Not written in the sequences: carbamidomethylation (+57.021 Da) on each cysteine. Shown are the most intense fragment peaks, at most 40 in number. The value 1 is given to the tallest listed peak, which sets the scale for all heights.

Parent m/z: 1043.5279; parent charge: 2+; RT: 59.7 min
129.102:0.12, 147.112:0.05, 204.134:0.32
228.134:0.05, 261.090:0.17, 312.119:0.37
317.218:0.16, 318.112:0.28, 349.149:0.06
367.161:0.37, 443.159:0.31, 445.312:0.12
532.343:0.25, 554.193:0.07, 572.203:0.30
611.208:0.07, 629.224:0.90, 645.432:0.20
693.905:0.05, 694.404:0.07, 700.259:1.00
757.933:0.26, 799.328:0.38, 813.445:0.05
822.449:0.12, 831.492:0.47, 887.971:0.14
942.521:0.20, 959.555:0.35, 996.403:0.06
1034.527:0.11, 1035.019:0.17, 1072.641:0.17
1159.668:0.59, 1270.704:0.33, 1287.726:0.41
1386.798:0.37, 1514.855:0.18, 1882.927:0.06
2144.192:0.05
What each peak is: 129.102 y1-18, 147.112 y1, 204.134 y2, 228.134 VQ internal, 261.090 EM internal, 312.119 b3, 317.218 y3, 318.112 MEG internal, 443.159 b4, 445.312 y4, 532.343 y5, 554.193 b5-18, 572.203 b5, 611.208 b6-18, 629.224 b6, 645.432 y6, 693.905 y13(2+), 694.404 y13(2+) M+1, 700.259 b7, 757.933 y15(2+), 799.328 b8, 813.445 y16-18(2+), 822.449 y16(2+), 831.492 y8, 887.971 y17(2+), 942.521 y9-17, 959.555 y9, 996.403 b10-18, 1034.527 precursor-18(2+), 1035.019 precursor-17(2+), 1072.641 y10, 1159.668 y11, 1270.704 y12-17, 1287.726 y12, 1386.798 y13, 1514.855 y15, 1882.927 b18
Candidate sequences:
  (pyro)-QAEMEGAVQSIQGELSKLGK, probability 99%
Calculated monoisotopic mass: 2085.0412 Da
Precursor error: +0.0 ppm
Explained intensity: 95%
Cleavages seen: 16 of 19
Neutral mass: 2085.041 Da
Stretches of unproven order: Q1-E3, G13-E14

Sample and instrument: The origin of the sample is Homo sapiens. Proteins were digested with trypsin. Fragmentation was carried out by HCD.